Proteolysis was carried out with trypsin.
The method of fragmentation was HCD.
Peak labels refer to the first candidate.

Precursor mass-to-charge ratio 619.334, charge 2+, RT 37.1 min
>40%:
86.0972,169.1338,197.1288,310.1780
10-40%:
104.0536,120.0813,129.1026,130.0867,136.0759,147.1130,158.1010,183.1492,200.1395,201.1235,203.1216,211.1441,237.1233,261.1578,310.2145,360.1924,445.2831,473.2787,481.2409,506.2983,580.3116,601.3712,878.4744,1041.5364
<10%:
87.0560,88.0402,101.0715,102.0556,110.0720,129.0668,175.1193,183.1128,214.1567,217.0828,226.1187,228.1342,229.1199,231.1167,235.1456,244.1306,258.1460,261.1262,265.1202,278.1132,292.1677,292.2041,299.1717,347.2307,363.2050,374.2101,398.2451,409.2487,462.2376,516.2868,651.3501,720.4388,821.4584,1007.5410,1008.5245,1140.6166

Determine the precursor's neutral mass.
Take the m/z, subtract 1.00728, multiply what remains by 2, and you get 1236.653 Da.

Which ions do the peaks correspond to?
86.0972 [imm(L/I)], 87.0560 [imm(N)], 129.1026 [y1-H2O+], 130.0867 [y1-NH3+], 136.0759 [imm(Y)], 147.1130 [y1+], 169.1338 [a2+], 197.1288 [b2+], 228.1342 [int GGL], 244.1306 [y2-NH3+], 261.1578 [y2+], 278.1132 [int YN], 299.1717 [int GGLA], 360.1924 [b3+], 374.2101 [y7-NH3++], 481.2409 [y4+], 580.3116 [y5+], 651.3501 [y6+], 821.4584 [y8+], 878.4744 [y9+], 1041.5364 [y10+], 1140.6166 [y11+]

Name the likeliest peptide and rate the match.
PVYGGLAVGYNK
Match confidence: near certain, 99%

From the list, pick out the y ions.
y1, y2, y4, y5, y6, y8, y9, y10 and y11.

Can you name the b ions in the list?
b2 and b3.